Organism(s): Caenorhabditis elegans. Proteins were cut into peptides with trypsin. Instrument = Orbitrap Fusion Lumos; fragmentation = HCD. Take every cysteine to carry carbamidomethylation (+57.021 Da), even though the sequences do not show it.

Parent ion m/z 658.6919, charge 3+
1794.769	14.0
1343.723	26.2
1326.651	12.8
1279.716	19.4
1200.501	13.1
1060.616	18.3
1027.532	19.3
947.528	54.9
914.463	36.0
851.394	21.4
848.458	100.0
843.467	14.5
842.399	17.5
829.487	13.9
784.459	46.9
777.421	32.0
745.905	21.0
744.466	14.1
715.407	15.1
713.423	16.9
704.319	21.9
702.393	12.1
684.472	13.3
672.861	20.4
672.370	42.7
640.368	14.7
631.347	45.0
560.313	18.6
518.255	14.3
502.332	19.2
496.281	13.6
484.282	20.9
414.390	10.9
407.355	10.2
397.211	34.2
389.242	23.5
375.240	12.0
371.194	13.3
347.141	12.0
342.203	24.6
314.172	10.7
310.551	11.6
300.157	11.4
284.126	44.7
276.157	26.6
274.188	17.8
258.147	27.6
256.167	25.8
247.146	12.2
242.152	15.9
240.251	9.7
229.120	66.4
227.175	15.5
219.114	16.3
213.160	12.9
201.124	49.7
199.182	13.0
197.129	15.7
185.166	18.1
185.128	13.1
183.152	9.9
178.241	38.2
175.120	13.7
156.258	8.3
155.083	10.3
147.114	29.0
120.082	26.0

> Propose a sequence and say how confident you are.
1. VELAAFPGELVAM(+15.99)QLIEK, near certain

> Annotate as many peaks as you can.
120.08 F immonium, 147.11 y1, 155.08 int(PG), 185.13 int(LA), 185.17 int(LV-CO), 199.18 int(LI-CO), 201.12 a2, 213.16 int(LV), 219.11 int(AF), 227.18 int(LI), 229.12 b2, 242.15 int(QL), 256.17 int(LAA), 258.15 y2-H2O, 276.16 y2, 284.13 int(PGE), 300.16 int(GEL), 314.17 int(ELA), 342.20 b3, 347.14 int(AM(+15.99)Q), 389.24 y3, 397.21 int(PGEL), 484.28 b5, 496.28 int(PGELV), 502.33 y4, 631.35 b6, 640.37 y12-CH4SO^2+, 672.37 y12^2+, 713.42 y6-CH4SO, 745.91 y13^2+, 777.42 y6, 784.46 y7-CH4SO, 848.46 y7, 914.46 b9, 947.53 y8, 1060.62 y9, 1343.72 y12

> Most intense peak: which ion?
For m/z 848.458, the assignment is y7: the last 7 residues (AMQLIEK), charge 1+.

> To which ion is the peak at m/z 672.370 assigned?
The annotation at m/z 672.370 is y12^2+, which stands for the last 12 residues (PGELVAMQLIEK), charge 2+.

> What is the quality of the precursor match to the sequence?
Theory gives m/z 658.6921; the error is then -0.2 ppm.

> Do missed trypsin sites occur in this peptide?
Missed sites: 0.